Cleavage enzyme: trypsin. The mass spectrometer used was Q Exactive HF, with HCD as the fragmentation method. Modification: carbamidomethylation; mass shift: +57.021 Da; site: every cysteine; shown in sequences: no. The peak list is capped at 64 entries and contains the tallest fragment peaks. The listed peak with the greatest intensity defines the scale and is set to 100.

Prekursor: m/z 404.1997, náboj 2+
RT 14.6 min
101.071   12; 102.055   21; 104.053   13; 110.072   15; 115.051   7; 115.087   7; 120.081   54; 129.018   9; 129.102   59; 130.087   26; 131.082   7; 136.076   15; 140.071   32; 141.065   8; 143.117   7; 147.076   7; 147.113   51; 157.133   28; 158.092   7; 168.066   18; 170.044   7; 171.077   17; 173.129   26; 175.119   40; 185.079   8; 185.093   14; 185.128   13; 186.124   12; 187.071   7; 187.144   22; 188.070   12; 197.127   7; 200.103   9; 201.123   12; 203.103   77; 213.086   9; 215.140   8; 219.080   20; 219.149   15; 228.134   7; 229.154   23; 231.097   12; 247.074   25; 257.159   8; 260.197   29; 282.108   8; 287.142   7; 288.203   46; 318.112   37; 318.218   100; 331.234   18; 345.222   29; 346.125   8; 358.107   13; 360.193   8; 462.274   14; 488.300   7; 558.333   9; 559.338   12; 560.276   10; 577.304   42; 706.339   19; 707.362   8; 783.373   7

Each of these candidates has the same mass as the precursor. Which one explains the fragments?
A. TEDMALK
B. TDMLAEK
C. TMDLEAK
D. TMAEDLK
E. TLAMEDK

A fits best. Ion types: b and y; matched: 8 for A, 2 for B, 2 for C, 3 for D and 3 for E.

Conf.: 0.99
Peak labels: 102.055 [Imm-E], 104.053 [Imm-M], 129.102 [y1-H2O], 130.087 [y1-NH3], 147.113 [y1], 203.103 [a2], 213.086 [b2-H2O], 231.097 [b2], 260.197 [y2], 318.112 [int(DMA)], 331.234 [y3], 346.125 [b3], 462.274 [y4], 560.276 [y5-NH3], 577.304 [y5], 706.339 [y6]